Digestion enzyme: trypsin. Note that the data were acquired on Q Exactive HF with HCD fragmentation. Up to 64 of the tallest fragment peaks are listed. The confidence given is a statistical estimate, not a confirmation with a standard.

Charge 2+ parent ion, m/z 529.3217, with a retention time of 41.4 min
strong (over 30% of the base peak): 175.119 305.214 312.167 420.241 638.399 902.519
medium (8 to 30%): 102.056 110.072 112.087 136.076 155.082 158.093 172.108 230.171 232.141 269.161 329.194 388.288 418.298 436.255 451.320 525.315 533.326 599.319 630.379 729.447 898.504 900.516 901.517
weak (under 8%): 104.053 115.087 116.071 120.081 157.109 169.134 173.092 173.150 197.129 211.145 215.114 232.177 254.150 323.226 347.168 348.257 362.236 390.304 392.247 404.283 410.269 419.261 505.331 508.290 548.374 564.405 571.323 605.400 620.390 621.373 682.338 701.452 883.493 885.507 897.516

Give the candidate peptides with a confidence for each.
(tmtpro)-DLPVPGR
Reliability: 99%

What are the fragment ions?
112.087 (immonium R-NH3); 155.082 (PG internal); 157.109 (y1-H2O+); 158.093 (y1-NH3+); 169.134 (PV-CO internal); 175.119 (y1+); 197.129 (PV internal); 211.145 (LP internal); 215.114 (y2-NH3+); 232.141 (y2+); 254.150 (VPG internal); 305.214 (cleaved tag); 312.167 (y3-NH3+); 329.194 (y3+); 392.247 (a1+); 420.241 (b1+); 505.331 (a2+); 508.290 (y5-NH3+); 525.315 (y5+); 533.326 (b2+); 621.373 (y6-NH3+); 630.379 (b3+); 638.399 (y6+); 701.452 (a4+); 729.447 (b4+)